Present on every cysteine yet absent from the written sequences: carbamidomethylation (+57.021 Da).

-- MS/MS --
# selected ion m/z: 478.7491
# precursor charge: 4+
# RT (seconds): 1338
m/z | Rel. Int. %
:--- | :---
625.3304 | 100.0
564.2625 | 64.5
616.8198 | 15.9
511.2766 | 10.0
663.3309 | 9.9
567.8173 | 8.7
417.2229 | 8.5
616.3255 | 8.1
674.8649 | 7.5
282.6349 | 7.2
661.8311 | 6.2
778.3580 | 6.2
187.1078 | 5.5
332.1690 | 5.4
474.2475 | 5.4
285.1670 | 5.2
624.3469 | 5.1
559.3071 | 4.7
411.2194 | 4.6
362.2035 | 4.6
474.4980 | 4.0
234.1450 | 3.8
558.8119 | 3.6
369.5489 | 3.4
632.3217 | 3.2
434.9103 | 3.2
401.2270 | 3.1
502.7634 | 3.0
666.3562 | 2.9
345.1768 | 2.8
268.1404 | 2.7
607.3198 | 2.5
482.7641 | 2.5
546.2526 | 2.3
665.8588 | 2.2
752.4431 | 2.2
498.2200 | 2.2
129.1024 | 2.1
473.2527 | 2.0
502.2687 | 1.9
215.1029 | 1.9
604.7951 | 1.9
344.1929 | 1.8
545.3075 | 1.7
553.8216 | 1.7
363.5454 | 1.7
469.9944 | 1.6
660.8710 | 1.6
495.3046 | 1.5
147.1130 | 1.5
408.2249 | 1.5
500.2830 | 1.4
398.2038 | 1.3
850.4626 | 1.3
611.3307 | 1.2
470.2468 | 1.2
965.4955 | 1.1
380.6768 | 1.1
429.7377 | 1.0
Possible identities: {"QRPLEKPDGLDVSDQSK": "near certain, 99%"}
Monoisotopic mass: 1910.9698 Da; Error: -1.3 ppm; Matched intensity: 88%; Precursor neutral mass: 1910.967 Da
Peak identities: 625.3304 (b11++), 564.2625 (y5+), 616.8198 (b11-NH3++), 511.2766 (b9++), 663.3309 (y6+), 567.8173 (b10++), 417.2229 (b11+++), 616.3255 (b11-H2O++), 674.8649 (b12++), 282.6349 (y5++), 778.3580 (y7+), 187.1078 (internal VS), 332.1690 (y6++), 474.2475 (prec-H2O++++), 285.1670 (b2+), 624.3469 (b5+), 559.3071 (b10-NH3++), 362.2035 (y3+), 474.4980 (prec-NH3++++), 234.1450 (y2+), 558.8119 (b10-H2O++), 502.7634 (b9-NH3++), 666.3562 (b12-NH3++), 345.1768 (y3-NH3+), 268.1404 (b2-NH3+), 607.3198 (b5-NH3+), 482.7641 (b8++), 546.2526 (y5-H2O+), 665.8588 (b12-H2O++), 752.4431 (b6+), 498.2200 (internal PDGLD), 129.1024 (y1-H2O+), 502.2687 (b9-H2O++), 215.1029 (internal DV), 344.1929 (y3-H2O+), 495.3046 (b4+), 147.1130 (y1+), 398.2038 (internal KPDG), 380.6768 (y7-H2O++)

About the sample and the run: The sample: run type: standard. Spectra were acquired by HCD fragmentation. The sample consists of synthetic peptides.